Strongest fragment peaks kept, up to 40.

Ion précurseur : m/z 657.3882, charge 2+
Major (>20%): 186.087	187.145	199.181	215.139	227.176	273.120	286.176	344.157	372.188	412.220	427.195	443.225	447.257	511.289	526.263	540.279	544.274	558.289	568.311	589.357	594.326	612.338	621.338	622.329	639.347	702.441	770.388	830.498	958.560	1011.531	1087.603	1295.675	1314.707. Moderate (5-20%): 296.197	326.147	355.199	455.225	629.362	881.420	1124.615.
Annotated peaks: 589.36: y5+ | 702.44: y6+ +I | 830.50: y7+ +Q | 958.56: y8+ +Q | 1087.60: y9+ +E | 227.18: b2+ +LL | 612.34: b5+ +EQQ | 286.18: y5-H2O++ | 594.33: b5-H2O+ | 199.18: a2+
Call: LLEQQISEIIK
Chance of being right: 99%
Molecular formula: C59H104N14O19
Calculated mass: 1312.7602 Da
Matched intensity: 26%
Observed mass: 1312.762 Da
Cleavage: one end was not made by the enzyme

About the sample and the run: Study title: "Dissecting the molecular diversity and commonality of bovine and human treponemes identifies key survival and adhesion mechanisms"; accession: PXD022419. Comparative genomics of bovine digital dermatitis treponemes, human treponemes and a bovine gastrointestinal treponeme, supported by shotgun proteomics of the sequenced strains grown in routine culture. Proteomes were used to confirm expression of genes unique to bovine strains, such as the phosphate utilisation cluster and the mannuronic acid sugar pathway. Sample details: organism: Treponema phagedenis; material: cell pellet. The peptides come from proteins digested with trypsin. Instrument | Q Exactive.